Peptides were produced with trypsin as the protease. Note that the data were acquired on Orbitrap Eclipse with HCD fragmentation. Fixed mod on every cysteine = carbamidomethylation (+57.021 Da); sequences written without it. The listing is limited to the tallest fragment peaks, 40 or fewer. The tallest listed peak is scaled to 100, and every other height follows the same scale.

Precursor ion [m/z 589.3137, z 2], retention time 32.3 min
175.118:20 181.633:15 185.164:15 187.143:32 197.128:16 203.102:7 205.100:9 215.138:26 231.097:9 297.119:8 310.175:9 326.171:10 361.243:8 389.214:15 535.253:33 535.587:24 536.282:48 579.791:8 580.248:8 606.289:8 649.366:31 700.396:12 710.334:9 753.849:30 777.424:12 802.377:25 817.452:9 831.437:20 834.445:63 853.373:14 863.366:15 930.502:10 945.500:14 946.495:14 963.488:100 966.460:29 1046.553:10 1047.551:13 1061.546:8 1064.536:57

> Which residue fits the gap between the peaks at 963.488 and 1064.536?
Observed difference: 101.048. Matching residue: threonine (T). Residue mass: 101.048.

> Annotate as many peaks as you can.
{"175.118": "y1", "389.214": "y3", "536.282": "y4", "649.366": "y5", "777.424": "y6", "834.445": "y7", "963.488": "y8", "1064.536": "y9", "215.138": "b2", "197.128": "b2-H2O", "326.171": "b3-H2O", "187.143": "a2", "203.102": "int(TE-CO)", "231.097": "int(TE)"}

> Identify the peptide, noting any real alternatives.
ITEGQIFVDR
Confidence: very strong

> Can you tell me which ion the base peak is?
At m/z 963.488 the ion is y8, which denotes the last 8 residues (EGQIFVDR), charge 1+.

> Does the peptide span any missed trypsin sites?
None.